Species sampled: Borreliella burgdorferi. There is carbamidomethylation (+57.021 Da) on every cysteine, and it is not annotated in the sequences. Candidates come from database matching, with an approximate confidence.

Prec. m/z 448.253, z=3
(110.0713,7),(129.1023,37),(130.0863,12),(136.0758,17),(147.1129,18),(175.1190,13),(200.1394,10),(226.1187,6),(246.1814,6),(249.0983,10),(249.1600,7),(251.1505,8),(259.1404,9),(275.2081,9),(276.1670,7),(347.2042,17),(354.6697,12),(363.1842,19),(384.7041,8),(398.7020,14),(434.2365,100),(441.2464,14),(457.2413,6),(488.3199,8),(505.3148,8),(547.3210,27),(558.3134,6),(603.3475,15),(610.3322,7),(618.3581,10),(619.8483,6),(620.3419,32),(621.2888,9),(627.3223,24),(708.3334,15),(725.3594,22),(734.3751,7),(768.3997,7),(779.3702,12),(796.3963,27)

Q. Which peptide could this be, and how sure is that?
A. NIRQDLN(deam)NKVK [strong, 90%]; NIRQDLNN(deam)KVK [very weak, 10%]

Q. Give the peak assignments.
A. {"129.1023": "y1-H2O+", "130.0863": "y1-NH3+", "147.1129": "y1+", "200.1394": "a2+", "246.1814": "y2+", "488.3199": "y4+", "558.3134": "y9++", "603.3475": "y5+", "627.3223": "b5+"}

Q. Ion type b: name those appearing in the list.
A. b5.

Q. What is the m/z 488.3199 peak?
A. m/z 488.3199 = y4+; the last 4 residues (NKVK), charge 1+.

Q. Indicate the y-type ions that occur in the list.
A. y1, y2, y4, y5 and y9.